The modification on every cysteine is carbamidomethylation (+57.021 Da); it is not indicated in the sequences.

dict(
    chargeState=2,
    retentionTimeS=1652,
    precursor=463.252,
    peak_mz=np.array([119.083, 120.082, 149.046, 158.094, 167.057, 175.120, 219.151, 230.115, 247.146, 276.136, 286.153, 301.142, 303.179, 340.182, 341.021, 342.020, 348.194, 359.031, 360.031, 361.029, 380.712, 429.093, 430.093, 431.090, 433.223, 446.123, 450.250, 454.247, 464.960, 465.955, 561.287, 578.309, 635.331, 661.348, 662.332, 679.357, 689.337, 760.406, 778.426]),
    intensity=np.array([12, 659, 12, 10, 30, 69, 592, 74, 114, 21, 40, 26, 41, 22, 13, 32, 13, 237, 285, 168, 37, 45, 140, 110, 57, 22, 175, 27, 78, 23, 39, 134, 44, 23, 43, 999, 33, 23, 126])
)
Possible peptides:
1. FVTQFQR (very strong, 99%)
Elemental formula: C43H64N12O11
Theoretical neutral mass: 924.4818 Da
Source protein: Probable oxidoreductase PXDNL (PXDNL, A1KZ92)
Taxon: Homo sapiens
Observed mass: 924.489 Da
Residues the ladder does not order: none
Ions assigned: 120.082: imm. F; 158.094: y(1)-NH3; 175.120: y(1); 219.151: a(2); 230.115: internal TQ; 247.146: b(2); 276.136: internal QF; 286.153: y(2)-NH3; 303.179: y(2); 340.182: y(5)^2; 348.194: b(3); 380.712: y(6)-H2O^2; 433.223: y(3)-NH3; 450.250: y(3); 454.247: parent-H2O^2; 561.287: y(4)-NH3; 578.309: y(4); 661.348: y(5)-H2O; 662.332: y(5)-NH3; 679.357: y(5); 778.426: y(6)

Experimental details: Species sampled: Homo sapiens. Fragmentation | HCD.